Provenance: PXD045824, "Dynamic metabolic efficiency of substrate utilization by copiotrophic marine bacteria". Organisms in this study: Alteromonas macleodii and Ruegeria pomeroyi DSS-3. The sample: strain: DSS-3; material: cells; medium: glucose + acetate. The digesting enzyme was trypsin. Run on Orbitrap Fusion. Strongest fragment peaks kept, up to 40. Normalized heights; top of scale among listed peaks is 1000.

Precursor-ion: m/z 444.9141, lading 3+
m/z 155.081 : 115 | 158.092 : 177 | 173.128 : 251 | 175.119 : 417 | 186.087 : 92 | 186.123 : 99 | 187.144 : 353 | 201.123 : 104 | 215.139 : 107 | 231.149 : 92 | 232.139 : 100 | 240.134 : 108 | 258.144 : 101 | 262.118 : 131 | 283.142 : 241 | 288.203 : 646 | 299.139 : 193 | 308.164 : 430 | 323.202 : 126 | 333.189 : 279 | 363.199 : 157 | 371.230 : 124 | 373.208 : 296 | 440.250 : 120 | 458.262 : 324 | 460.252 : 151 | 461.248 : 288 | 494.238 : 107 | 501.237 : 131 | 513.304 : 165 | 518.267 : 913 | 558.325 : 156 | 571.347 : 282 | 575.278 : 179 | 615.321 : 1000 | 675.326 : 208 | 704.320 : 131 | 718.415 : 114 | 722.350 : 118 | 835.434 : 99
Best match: SLKEIFPGQTGR
Posterior probability: 99%
Mods: none
Formula: C59H97N17O18
Calculated mass: 1331.7197 Da
Matched intensity: 62%
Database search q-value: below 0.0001
Taxon: Ruegeria pomeroyi
Peak annotations:
175.12,y1
232.14,y2
333.19,y3
461.25,y4
518.27,y5
615.32,y6
308.16,y6++
201.12,b2
458.26,b4
571.35,b5
718.42,b6
158.09,y1-NH3
501.24,y5-NH3
440.25,b4-H2O
173.13,a2
155.08,int. PG
186.09,int. GQ
240.13,int. KE-H2O
258.14,int. KE
283.14,int. PGQ
371.23,int. LKE
Probably co-isolated: KLVDGIEDGDLR (3+, m/z 443.90): y2 288.20, y4 460.25, b5 513.30, y5 575.28, y6 704.32